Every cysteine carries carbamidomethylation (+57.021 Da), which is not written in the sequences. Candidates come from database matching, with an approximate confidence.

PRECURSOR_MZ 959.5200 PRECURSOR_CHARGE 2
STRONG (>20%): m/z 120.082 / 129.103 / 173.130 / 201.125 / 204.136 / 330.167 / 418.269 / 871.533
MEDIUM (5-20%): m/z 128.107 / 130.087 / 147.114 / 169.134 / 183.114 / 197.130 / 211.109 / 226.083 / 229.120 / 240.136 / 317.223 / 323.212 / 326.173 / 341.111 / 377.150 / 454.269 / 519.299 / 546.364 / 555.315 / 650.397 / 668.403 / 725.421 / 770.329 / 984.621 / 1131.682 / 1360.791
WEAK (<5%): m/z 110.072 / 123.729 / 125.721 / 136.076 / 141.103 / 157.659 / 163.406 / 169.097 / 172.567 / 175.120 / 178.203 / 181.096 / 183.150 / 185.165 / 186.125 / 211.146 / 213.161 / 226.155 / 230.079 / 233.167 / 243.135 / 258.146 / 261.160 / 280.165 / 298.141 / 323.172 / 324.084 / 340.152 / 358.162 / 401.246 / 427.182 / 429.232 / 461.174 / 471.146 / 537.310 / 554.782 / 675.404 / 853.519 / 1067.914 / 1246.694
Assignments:
  173.130 a2
  871.533 y8
  201.125 b2
  330.167 b3
  120.082 imm. F
  129.103 y1-H2O
  204.136 y2
  418.269 y4
  454.269 internal PVEK
  183.114 b2-H2O
  668.403 internal PVEKTI
  326.173 internal PVE
  546.364 y5
  169.134 internal PV-CO
  240.136 internal EK-H2O
  984.621 y9
  229.120 internal EV
  1131.682 y10
  377.150 internal NDF
  197.130 internal PV
  555.315 internal PVEKT
  147.114 y1
  211.109 internal EV-H2O
  317.223 y3
  770.329 b7-NH3
  130.087 y1-NH3
  429.232 b4
  853.519 y8-H2O
  186.125 y2-H2O
  1246.694 y11
  340.152 internal EVE-H2O
  211.146 internal LP
  675.404 y6
  401.246 y4-NH3
  243.135 internal IE
  183.150 internal LP-CO
  358.162 internal EVE
  258.146 internal EK
  261.160 internal FL
  233.167 internal FL-CO
  230.079 internal ND
Candidates: {"SIEVENDFLPVEKTIGK": "high"}
Modifications: none | Formula: C86H140N20O29 | Calculated monoisotopic mass: 1917.0095 Da

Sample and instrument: The origin of the sample is Homo sapiens. The protease here was trypsin. Spectra were acquired by HCD fragmentation.